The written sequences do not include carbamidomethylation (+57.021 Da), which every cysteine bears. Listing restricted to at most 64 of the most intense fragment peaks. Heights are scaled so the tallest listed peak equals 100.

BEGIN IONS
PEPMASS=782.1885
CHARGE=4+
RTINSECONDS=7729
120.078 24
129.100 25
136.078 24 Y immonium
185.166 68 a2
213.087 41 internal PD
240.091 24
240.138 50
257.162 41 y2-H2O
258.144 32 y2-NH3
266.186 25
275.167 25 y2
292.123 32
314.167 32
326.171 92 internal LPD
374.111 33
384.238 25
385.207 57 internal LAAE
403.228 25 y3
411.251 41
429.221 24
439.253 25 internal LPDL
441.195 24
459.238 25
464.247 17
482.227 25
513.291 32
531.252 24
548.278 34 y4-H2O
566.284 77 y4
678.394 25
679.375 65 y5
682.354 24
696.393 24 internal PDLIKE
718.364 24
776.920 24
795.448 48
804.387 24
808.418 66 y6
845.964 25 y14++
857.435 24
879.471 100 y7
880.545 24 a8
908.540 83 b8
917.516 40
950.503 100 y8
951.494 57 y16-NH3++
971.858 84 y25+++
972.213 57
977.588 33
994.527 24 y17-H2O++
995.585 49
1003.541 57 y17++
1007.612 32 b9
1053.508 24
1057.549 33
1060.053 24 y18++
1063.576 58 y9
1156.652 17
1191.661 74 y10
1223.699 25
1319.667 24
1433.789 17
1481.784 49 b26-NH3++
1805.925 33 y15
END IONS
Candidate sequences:
#1 VLPDLIKEVLSLDEEIQKLAAELYQQK (confidence 99%)
Mods: none
Molecular formula: C142H237N33O45
Calculated mass: 3124.7271 Da
Mass error: -0.7 ppm
Intensity explained: 60%
Bond coverage: 15 of 26
Stretches of unproven order: V1-L2, P3-E8, S11-L12, E14-Q17, Q26-K27

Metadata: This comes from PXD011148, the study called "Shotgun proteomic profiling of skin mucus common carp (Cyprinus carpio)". The biological source of the sample is Cyprinus carpio. The sample: material: skin mucus; treatment: Ichthyophthirius multifiliis exposure by cohabitation; time: 1 day post-exposure; group: exposed 1 day. The protein sample was treated with trypsin for digestion. Measurements were performed with TripleTOF 5600 as the instrument.